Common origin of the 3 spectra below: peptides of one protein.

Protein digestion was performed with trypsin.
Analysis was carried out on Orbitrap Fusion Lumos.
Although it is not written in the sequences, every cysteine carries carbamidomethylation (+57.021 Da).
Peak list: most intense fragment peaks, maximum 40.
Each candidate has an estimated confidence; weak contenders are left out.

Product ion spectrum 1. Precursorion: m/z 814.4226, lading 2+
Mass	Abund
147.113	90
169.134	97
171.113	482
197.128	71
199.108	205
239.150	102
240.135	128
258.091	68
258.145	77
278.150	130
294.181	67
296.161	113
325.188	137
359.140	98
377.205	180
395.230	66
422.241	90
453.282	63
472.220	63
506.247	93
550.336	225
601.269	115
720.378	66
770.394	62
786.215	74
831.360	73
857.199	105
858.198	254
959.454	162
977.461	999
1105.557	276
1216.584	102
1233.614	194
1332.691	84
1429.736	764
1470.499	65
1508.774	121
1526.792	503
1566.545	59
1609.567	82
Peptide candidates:
  TPPVQKPCTLETEK (confident)
Fragment ions:
977.461  y8
1429.736  y12
1526.792  y13
171.113  a2
1105.557  y9
550.336  int PPVQK
199.108  b2
1233.614  y10
377.205  y3
959.454  y8-H2O
325.188  int PVQ
278.150  b3-H2O
1508.774  y13-H2O
601.269  int PCTLE
296.161  b3
1216.584  y10-NH3
359.140  int PCT
169.134  int PV-CO
506.247  y4
147.113  y1
422.241  int PPVQ
1332.691  y11
258.145  y2-H2O
197.128  int PV
258.091  int PC
294.181  int PPV
395.230  b4
720.378  y6
472.220  int PCTL
453.282  int PVQK

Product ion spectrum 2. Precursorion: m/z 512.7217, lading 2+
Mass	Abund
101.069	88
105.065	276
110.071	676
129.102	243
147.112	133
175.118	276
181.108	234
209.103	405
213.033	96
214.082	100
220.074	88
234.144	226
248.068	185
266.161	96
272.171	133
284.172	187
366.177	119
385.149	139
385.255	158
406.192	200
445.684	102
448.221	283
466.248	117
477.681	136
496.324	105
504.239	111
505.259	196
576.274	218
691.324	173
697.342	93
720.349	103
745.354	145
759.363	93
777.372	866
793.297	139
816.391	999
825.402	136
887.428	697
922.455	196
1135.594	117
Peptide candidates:
  SCGSQVGDSK (confident)
Fragment ions:
777.372  y8
129.102  y1-H2O
234.144  y2
406.192  y4
505.259  y5
248.068  b2
147.112  y1
720.349  y7
759.363  y8-H2O
101.069  Q immonium
220.074  a2

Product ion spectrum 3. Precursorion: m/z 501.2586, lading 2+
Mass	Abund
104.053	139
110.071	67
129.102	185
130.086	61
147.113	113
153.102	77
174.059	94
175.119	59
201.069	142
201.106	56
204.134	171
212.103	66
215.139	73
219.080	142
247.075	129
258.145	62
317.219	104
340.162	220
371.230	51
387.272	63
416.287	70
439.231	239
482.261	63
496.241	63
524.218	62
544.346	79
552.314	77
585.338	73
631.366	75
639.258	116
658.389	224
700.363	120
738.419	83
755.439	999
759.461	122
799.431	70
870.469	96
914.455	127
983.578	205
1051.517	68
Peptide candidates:
  MDPNQVIGK (confident)
Fragment ions:
755.439  y7
439.231  int PNQV
658.389  y6
340.162  int PNQ
129.102  y1-H2O
204.134  y2
219.080  a2
104.053  M immonium
247.075  b2
147.113  y1
317.219  y3
870.469  y8
738.419  y7-NH3
544.346  y5
552.314  int PNQVI
416.287  y4
212.103  int PN
130.086  y1-NH3

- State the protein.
  Uncharacterized protein (g.13461, A0A1B6FSX0, Cuerna arida).

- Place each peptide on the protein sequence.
  TPPVQKPCTLETEK (38-51), SCGSQVGDSK (67-76), MDPNQVIGK (182-190).

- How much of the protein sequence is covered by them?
  Coverage 12% (33/286 residues).